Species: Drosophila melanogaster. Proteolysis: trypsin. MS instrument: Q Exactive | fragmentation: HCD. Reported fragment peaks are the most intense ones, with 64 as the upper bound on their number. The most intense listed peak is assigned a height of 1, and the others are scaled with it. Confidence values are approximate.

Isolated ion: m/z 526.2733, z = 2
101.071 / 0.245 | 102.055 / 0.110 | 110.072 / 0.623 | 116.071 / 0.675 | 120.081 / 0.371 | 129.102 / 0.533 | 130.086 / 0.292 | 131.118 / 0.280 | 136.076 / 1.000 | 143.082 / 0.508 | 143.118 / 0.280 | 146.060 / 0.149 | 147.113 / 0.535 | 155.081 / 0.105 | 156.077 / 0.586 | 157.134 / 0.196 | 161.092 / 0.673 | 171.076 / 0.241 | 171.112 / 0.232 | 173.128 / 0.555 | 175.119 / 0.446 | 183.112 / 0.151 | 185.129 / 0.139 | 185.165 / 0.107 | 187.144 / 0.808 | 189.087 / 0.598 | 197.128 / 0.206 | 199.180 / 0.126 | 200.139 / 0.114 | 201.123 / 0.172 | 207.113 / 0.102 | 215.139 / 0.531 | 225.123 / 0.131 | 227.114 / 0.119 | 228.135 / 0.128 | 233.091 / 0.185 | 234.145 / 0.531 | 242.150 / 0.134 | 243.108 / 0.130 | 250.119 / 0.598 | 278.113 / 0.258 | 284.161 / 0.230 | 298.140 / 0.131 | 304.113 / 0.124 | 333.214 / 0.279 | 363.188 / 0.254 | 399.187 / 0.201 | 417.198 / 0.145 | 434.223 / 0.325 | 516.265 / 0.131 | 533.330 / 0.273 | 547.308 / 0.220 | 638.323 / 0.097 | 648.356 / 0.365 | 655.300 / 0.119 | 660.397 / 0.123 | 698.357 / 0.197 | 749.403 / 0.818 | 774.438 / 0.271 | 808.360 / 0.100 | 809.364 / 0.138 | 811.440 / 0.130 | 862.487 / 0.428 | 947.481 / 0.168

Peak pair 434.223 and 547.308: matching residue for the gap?
Taking the difference yields 113.085, in agreement with leucine or isoleucine (L/I), residue mass 113.084.

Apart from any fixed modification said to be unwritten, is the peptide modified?
None to report.

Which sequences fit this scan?
NYNLLASEK
Reliability: 0.99

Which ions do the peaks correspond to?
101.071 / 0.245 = ? | 102.055 / 0.110 = imm(E) | 110.072 / 0.623 = ? | 116.071 / 0.675 = ? | 120.081 / 0.371 = ? | 129.102 / 0.533 = y1-H2O | 130.086 / 0.292 = y1-NH3 | 131.118 / 0.280 = ? | 136.076 / 1.000 = imm(Y) | 143.082 / 0.508 = ? | 143.118 / 0.280 = ? | 146.060 / 0.149 = ? | 147.113 / 0.535 = y1 | 155.081 / 0.105 = ? | 156.077 / 0.586 = ? | 157.134 / 0.196 = ? | 161.092 / 0.673 = ? | 171.076 / 0.241 = ? | 171.112 / 0.232 = ? | 173.128 / 0.555 = ? | 175.119 / 0.446 = ? | 183.112 / 0.151 = ? | 185.129 / 0.139 = ? | 185.165 / 0.107 = ? | 187.144 / 0.808 = ? | 189.087 / 0.598 = ? | 197.128 / 0.206 = ? | 199.180 / 0.126 = ? | 200.139 / 0.114 = ? | 201.123 / 0.172 = ? | 207.113 / 0.102 = ? | 215.139 / 0.531 = ? | 225.123 / 0.131 = ? | 227.114 / 0.119 = ? | 228.135 / 0.128 = ? | 233.091 / 0.185 = ? | 234.145 / 0.531 = ? | 242.150 / 0.134 = ? | 243.108 / 0.130 = ? | 250.119 / 0.598 = a2 | 278.113 / 0.258 = b2 | 284.161 / 0.230 = ? | 298.140 / 0.131 = ? | 304.113 / 0.124 = ? | 333.214 / 0.279 = ? | 363.188 / 0.254 = y3 | 399.187 / 0.201 = ? | 417.198 / 0.145 = y4-NH3 | 434.223 / 0.325 = y4 | 516.265 / 0.131 = ? | 533.330 / 0.273 = ? | 547.308 / 0.220 = y5 | 638.323 / 0.097 = ? | 648.356 / 0.365 = ? | 655.300 / 0.119 = ? | 660.397 / 0.123 = y6 | 698.357 / 0.197 = ? | 749.403 / 0.818 = ? | 774.438 / 0.271 = y7 | 808.360 / 0.100 = ? | 809.364 / 0.138 = ? | 811.440 / 0.130 = ? | 862.487 / 0.428 = ? | 947.481 / 0.168 = ?

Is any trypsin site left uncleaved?
Missed sites: 0.

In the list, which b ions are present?
b2.